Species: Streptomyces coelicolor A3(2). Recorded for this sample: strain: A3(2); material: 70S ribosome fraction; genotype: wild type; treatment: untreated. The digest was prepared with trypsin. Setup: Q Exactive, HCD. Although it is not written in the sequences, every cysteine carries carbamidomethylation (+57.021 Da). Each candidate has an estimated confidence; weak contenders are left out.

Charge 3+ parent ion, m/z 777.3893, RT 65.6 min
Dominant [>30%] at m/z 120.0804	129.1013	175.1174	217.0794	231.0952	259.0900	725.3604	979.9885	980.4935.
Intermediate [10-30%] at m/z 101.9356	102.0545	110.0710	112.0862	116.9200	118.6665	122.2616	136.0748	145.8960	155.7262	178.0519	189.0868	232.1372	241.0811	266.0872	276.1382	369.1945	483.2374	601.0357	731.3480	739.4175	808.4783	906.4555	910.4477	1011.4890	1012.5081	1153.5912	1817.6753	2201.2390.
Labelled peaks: y1 +R 175.1174; y2 +G 232.1372; y3 +H 369.1945; y4 +N 483.2374; y6 +LE 725.3604; y8 +GQ 910.4477; y9 +T 1011.4890; y16^2+ 906.4555; y17^2+ +F 979.9885; b2 +EE 259.0900; b2-H2O 241.0811; a1 102.0545; a2 231.0952; immonium H 110.0710; immonium R-NH3 112.0862; immonium F 120.0804; y17^2+ M+1 980.4935
Hits:
  EELFNLRFQAATGQLENHGR (0.99)
Elemental formula: C101H156N32O32 | Theoretical neutral mass: 2329.1563 Da | Error: -4.4 ppm | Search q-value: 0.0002